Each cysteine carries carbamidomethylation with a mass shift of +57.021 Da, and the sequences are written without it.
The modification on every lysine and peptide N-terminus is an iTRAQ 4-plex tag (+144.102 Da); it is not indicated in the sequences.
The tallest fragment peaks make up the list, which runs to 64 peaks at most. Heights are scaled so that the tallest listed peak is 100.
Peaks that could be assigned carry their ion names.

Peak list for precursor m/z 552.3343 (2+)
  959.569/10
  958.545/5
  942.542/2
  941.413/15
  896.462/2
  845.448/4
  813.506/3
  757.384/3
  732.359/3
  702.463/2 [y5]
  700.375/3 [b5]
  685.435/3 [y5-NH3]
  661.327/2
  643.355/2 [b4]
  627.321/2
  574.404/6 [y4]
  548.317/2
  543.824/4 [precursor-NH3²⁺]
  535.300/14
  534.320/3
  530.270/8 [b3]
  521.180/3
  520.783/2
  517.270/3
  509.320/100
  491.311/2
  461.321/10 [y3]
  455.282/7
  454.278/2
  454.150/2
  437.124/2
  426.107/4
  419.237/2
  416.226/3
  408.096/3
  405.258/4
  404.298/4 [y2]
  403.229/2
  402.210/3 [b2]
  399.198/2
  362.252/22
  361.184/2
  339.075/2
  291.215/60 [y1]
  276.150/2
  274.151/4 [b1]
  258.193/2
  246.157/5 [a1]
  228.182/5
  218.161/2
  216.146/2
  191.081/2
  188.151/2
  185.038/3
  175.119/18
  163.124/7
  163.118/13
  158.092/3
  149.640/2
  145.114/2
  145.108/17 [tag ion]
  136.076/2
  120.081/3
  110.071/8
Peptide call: EQQLGLK
Match confidence: 0.99
Elemental formula: C43[13C]6H86N12[15N]2O14 | Error: -4.5 ppm | Matched intensity: 29% | Cleavages seen: 6 of 6 | From protein: COP9 signalosome complex subunit 7a (Cops7a, Q9CZ04) | Location: 200-206 | Protein's organism: Mus musculus | Neutral mass: 1102.654 Da | Residues the ladder does not order: none

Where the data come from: In terms of species, the sample is from Mus musculus. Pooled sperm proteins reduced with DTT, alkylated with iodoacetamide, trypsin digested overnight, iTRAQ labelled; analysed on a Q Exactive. The sample: material: sperm; itraq mix: Cmtm4 knockout and wild type. The protease used was trypsin. Acquisition was done on Q Exactive.